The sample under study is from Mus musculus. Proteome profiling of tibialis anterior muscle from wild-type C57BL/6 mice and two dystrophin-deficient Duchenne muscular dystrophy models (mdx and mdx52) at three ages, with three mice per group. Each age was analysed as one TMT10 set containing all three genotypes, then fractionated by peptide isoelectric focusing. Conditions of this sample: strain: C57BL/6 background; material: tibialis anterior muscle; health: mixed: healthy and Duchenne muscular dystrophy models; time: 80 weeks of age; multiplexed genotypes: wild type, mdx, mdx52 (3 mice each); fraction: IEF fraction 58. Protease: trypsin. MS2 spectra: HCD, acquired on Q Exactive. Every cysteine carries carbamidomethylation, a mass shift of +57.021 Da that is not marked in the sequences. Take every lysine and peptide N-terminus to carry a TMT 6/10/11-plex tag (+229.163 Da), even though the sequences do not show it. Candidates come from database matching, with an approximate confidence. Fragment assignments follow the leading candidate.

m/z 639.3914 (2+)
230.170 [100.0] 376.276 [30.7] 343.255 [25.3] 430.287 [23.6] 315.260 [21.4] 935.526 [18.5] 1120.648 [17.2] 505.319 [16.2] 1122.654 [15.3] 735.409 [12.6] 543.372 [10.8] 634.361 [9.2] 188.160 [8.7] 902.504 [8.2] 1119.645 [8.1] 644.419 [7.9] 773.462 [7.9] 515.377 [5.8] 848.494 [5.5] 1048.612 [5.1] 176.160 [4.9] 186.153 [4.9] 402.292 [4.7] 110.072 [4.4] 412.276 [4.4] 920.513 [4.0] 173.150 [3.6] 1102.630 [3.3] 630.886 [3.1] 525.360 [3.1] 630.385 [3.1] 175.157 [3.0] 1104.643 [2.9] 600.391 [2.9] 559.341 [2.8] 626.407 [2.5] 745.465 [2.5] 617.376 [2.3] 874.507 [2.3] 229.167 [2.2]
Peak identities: y1+ (376.276) | y2+ (505.319) | y3+ (634.361) | y4+ (735.409) | y5+ (848.494) | y6+ (935.526) | b1+ (343.255) | b2+ (430.287) | b3+ (543.372) | b4+ (644.419) | b5+ (773.462) | b6+ (902.504) | b2-H2O+ (412.276) | b3-H2O+ (525.360) | b4-H2O+ (626.407) | a1+ (315.260) | a2+ (402.292) | a3+ (515.377) | a5+ (745.465) | a6+ (874.507) | p-H2O++ (630.385) | tag ion (230.170) | p-H2O++ isotope (630.886)
Best match: LSLTEEK
Confidence: high, 99%
Modifications: only the fixed ones
Elemental formula: C51[13C]8H102N10[15N]2O18
Theoretical neutral mass: 1276.7644 Da
Mass error: +3.0 ppm
Matched intensity: 77%
Cleavages seen: 6 of 6
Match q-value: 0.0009
Protein: ATP-binding cassette sub-family D member 1 (Abcd1, P48410)
Residues: 690-696
Organism: Mus musculus
Neutral mass: 1276.768 Da
Residues the ladder does not order: none